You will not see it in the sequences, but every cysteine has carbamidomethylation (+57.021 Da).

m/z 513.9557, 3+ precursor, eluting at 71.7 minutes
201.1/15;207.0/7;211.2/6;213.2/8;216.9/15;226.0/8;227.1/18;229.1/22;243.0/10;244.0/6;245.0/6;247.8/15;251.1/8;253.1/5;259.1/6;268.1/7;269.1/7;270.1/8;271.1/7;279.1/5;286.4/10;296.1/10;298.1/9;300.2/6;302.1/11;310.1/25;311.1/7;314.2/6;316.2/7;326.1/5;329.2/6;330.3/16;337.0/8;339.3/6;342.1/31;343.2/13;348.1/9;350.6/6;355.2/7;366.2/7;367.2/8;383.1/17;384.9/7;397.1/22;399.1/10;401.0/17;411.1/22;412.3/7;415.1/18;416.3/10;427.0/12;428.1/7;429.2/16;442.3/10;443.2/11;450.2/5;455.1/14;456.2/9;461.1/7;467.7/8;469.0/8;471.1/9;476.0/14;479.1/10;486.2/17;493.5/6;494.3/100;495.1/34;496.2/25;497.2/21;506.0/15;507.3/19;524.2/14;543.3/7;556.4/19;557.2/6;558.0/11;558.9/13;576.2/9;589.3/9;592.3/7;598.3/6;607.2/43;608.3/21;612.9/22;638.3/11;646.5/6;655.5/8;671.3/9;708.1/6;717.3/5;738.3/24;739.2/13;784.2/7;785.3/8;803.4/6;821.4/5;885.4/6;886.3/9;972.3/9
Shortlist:
1. LIDLLSFMLPSYK	confident, 99%
Modifications: none; Elemental formula: C74H118N14O19S; Monoisotopic mass: 1538.8418 Da; Mass error: +2.2 ppm; Bonds covered: 10 of 12; Protein match: Nucleotide-binding protein YvcJ (yvcJ, O06973); Location: 233-245; Protein's organism: Bacillus subtilis; Neutral mass: 1538.845 Da
Peak identities: 310.1 [y2] | 397.1 [y3] | 494.3 [y4] | 607.2 [y5] | 738.3 [y6] | 885.4 [y7] | 443.2 [y7²⁺] | 972.3 [y8] | 543.3 [y9²⁺] | 227.1 [b2] | 342.1 [b3] | 655.5 [b6] | 524.2 [b9²⁺] | 589.3 [y5-H2O] | 314.2 [a3] | 495.1 [y4+i] | 608.3 [y5+i] | 739.2 [y6+i]

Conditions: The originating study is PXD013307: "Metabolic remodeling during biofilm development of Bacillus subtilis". The biological source of the sample is Bacillus subtilis subsp. subtilis NCIB 3610 = ATCC 6051 = DSM 10. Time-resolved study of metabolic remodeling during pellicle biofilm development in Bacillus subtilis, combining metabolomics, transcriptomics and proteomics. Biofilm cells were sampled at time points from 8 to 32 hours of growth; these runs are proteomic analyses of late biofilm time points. Conditions of this sample: strain: NCIB 3610; material: pellicle biofilm cells; time: 32 h. Enzyme used for proteolysis: trypsin. For these spectra the fragmentation method was HCD. Fragment masses are of low resolution, good to about 0.5 m/z.